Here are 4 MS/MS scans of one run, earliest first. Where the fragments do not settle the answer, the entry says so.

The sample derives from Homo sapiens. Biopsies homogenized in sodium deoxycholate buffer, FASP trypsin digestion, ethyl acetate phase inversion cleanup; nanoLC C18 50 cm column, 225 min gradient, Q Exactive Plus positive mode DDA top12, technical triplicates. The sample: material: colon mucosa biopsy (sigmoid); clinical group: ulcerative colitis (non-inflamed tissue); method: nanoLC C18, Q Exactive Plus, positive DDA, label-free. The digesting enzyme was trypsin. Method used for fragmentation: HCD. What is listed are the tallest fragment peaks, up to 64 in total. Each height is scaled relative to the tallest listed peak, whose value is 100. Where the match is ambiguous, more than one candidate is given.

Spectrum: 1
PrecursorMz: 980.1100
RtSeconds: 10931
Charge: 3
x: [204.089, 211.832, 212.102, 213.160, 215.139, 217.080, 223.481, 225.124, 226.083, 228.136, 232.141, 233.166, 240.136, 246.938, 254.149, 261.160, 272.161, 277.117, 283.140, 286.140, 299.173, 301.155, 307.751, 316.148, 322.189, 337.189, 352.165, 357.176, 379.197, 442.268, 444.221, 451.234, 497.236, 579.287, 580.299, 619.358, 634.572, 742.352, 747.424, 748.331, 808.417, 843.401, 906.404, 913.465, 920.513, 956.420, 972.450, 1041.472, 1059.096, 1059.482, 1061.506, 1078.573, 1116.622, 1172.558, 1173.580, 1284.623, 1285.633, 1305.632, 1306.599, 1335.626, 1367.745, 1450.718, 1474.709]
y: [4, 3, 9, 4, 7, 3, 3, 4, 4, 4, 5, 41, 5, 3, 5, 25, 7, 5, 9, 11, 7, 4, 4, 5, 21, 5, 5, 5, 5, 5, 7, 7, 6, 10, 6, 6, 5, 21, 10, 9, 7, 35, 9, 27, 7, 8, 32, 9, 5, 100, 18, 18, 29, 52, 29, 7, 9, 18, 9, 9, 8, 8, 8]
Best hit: LFEGENEHLSSMNNYLSETYQEFR isolated at M+1
Certainty: fairly confident
PTMs: none; Molecular formula: C128H185N33O45S; Calculated monoisotopic mass: 2936.2923 Da
Fragment matches:
* 1059.48 = y8
* 1172.56 = y9
* 233.17 = a2
* 843.40 = y6
* 972.45 = y7
* 261.16 = b2
* 742.35 = y5
* 322.19 = y2
* 579.29 = y4
* 1335.63 = y10
* 1041.47 = y8-H2O
* 956.42 = b8
* 451.23 = y3

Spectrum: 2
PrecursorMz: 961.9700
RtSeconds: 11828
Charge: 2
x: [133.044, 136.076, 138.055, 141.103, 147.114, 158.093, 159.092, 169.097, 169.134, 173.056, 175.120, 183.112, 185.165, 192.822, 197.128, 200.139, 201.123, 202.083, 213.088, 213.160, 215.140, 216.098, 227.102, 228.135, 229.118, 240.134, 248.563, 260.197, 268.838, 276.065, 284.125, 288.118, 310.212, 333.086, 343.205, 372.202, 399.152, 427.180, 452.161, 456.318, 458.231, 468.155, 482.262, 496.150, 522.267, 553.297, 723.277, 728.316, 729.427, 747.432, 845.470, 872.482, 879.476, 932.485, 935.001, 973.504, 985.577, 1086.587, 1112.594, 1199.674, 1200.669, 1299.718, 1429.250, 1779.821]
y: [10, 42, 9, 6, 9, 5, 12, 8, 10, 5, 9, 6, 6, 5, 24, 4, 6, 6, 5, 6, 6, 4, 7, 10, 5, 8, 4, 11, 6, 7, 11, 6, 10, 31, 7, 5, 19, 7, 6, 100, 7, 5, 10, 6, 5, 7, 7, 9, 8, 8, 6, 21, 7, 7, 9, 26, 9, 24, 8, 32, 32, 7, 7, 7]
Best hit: GDC[+57.0215]YQVLIEDC[+57.0215]IPVLK isolated at M+1
Certainty: fairly confident
PTMs: carbamidomethylation on C3 and carbamidomethylation on C11; Molecular formula: C84H136N20O27S2; Calculated monoisotopic mass: 1920.9325 Da
Fragment matches:
* 456.32 = y4
* 136.08 = imm. Y
* 1200.67 = y10 iso1
* 1199.67 = y10
* 333.09 = b3
* 973.50 = y8
* 1086.59 = y9
* 197.13 = internal-PV
* 260.20 = y2
* 310.21 = internal-IPV
* 228.14 = internal-QV
* 133.04 = imm. C(cam)
* 169.13 = internal-PV-CO
* 147.11 = y1
* 729.43 = y6
* 276.07 = internal-DC[+57.0215]
* 723.28 = b6
* 452.16 = internal-C[+57.0215]YQ
* 496.15 = b4
* 213.16 = internal-VL
* 185.17 = internal-VL-CO
* 468.16 = a4
* 173.06 = b2
* 200.14 = internal-QV-CO

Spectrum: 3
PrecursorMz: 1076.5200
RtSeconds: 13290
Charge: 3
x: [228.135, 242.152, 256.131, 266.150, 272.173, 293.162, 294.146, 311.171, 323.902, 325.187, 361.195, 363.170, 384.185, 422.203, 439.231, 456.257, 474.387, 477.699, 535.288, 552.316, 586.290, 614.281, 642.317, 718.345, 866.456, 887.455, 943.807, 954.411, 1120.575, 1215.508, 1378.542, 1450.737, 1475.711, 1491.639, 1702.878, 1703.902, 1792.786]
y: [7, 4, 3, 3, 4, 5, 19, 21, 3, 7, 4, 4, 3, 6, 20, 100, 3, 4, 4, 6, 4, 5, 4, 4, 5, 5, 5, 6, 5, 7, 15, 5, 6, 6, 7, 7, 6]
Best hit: NPVQISQEQLLALETALYC[+57.0215]THMDDPSPR isolated at M+1
Certainty: tentative
Other contenders: NPVQISQEQ[+0.9840]LLALETALYC[+57.0215]THMDDPSPR, doubtful; NPVQISQ[+0.9840]EQLLALETALYC[+57.0215]THMDDPSPR, doubtful
Fragment matches, taking the likeliest candidate:
* 456.26 = y4
* 311.17 = b3
* 439.23 = b4
* 294.15 = b3-NH3
* 1378.54 = y11
* 325.19 = internal-PVQ
* 228.14 = internal-VQ
* 552.32 = b5
* 954.41 = y8
* 422.20 = b4-NH3
* 1792.79 = y15
* 1491.64 = y12
* 293.16 = b3-H2O
* 1120.58 = b10-NH3
* 535.29 = b5-NH3
* 272.17 = y2
* 242.15 = internal-QI

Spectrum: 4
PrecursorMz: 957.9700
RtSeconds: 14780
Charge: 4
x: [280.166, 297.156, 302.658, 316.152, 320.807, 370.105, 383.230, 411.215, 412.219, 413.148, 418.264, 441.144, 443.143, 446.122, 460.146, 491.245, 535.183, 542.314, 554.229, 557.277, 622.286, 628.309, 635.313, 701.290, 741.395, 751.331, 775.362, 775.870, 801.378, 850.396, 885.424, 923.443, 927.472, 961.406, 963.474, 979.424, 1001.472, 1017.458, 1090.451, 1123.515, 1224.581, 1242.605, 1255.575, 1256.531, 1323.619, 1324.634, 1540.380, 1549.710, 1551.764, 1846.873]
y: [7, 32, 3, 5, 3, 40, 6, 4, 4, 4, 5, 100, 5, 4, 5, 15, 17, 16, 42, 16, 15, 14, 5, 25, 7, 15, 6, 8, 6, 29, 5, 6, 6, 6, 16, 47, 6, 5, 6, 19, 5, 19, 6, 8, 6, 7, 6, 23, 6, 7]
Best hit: IISLDPSDC[+57.0215]LQPLSMQALPAQPESLC[+57.0215]IVEMGGTEK isolated at M+1
Certainty: fairly confident
Other contenders: IISLDPSDC[+57.0215]LQPLSMQ[+0.9840]ALPAQPESLC[+57.0215]IVEMGGTEK, doubtful
A deamidated peptide is hard to tell from a heavier isotope of the unmodified one.
PTMs: carbamidomethylation on C9 and carbamidomethylation on C26; Molecular formula: C163H271N41O56S4; Calculated monoisotopic mass: 3826.8501 Da
Fragment matches, taking the likeliest candidate:
* 297.16 = internal-PAQ
* 850.40 = y8
* 701.29 = internal-PSDC[+57.0215]LQ
* 1549.71 = y14
* 1242.61 = b11
* 1123.52 = y10
* 557.28 = internal-PLSMQ
* 963.47 = y9
* 542.31 = b5
* 491.25 = y5
* 751.33 = y7
* 622.29 = y6
* 628.31 = internal-PLSMQA
* 775.87 = y14²⁺ iso1
* 1551.76 = y28²⁺
* 923.44 = y17²⁺
* 1323.62 = y12
* 775.36 = y14²⁺
* 1001.47 = b9
* 316.15 = internal-SLD
* 1224.58 = b11-H2O
* 460.15 = internal-PSDC[+57.0215]